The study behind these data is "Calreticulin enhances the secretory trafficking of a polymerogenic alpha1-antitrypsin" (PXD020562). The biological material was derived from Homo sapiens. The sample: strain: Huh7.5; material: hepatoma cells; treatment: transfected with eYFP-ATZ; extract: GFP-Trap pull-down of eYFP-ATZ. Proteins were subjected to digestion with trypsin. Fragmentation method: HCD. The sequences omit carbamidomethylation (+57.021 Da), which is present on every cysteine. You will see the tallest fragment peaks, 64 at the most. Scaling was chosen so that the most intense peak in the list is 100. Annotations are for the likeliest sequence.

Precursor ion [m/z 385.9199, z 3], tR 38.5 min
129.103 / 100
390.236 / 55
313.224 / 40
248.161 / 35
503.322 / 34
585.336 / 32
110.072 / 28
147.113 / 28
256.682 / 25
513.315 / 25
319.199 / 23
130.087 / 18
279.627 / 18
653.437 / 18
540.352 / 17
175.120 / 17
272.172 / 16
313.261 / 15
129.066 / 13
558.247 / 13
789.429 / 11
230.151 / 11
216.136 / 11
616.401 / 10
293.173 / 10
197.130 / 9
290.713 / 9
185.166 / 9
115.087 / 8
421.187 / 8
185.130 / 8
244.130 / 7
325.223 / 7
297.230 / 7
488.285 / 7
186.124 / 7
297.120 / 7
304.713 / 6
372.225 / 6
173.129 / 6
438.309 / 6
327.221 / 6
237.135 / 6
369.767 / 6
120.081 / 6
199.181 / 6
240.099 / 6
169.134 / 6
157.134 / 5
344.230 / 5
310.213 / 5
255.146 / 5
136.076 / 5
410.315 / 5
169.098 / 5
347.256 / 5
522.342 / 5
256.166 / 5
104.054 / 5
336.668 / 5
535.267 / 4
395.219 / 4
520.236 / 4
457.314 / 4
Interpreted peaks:
129.103 y1-H2O+
390.236 y4+
248.161 y2+
503.322 y5+
147.113 y1+
319.199 y3+
130.087 y1-NH3+
653.437 b6+
540.352 b5+
230.151 y2-H2O+
216.136 b2+
616.401 y6+
244.130 internal AAT
325.223 internal KPV
372.225 y4-H2O+
438.309 internal KPVI
327.221 b6++
344.230 b3+
310.213 internal PVI
522.342 b5-H2O+
256.166 internal IAA
Putative peptide: SKKPVIIAATK
ID confidence: very strong
Modifications: none
Formula: C53H98N14O14
Explained intensity: 48%
Bond coverage: 8 of 10
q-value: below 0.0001
Source protein: Rho GTPase-activating protein 5 (ARHGAP5, Q13017)
Position in protein: 190-200
Precursor neutral mass: 1154.738 Da
Order not fixed by the main ion series: S1-K2, P4-V5